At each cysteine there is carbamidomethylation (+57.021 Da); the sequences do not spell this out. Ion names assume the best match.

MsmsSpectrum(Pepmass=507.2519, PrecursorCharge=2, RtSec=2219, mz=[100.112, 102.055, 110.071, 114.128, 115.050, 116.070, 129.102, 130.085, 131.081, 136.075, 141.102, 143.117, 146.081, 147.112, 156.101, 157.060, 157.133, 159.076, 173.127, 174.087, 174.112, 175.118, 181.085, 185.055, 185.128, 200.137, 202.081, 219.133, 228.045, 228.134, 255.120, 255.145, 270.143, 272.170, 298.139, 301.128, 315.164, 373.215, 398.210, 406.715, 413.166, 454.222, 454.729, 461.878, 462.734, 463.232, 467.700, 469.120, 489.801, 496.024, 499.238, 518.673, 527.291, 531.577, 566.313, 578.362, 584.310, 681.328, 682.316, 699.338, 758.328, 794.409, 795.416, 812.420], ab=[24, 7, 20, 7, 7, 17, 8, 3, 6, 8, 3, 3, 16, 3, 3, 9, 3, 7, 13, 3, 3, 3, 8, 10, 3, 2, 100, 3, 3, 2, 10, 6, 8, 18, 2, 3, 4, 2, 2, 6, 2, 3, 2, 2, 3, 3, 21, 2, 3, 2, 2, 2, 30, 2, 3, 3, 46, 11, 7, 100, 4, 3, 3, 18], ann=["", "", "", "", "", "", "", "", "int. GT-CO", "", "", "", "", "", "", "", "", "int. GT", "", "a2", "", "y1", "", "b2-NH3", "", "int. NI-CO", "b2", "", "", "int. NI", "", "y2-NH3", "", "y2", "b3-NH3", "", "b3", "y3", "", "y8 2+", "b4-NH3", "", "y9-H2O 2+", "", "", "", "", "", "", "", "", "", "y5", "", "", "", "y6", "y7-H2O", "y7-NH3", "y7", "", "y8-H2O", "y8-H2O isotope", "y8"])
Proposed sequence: SNIN[Deamidated]GPGTPR (high)
Formula: C41H68N14O16
Matched intensity: 61%
Bond coverage: 7 of 9
Source protein: Serine/threonine-protein phosphatase 4 regulatory subunit 2 (PPP4R2, Q9NY27)
Neutral mass: 1012.489 Da
Order not fixed by the main ion series: S1-N2, P6-G7

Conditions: Sample source (organism): Homo sapiens. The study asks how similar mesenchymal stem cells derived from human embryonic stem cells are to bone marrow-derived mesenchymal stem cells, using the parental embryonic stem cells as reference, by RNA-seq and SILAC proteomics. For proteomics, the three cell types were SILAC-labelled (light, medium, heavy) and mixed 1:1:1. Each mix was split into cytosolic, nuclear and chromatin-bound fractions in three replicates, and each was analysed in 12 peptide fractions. Conditions of this sample: material: cultured cells; method: SILAC triplex (light, medium, heavy), Q Exactive HCD DDA; mixed cell types: embryonic stem cells, embryonic stem cell-derived MSC, bone marrow-derived MSC; extract: nuclear protein fraction; fraction: 10. The proteins underwent trypsin digestion. Peptides were fragmented with HCD.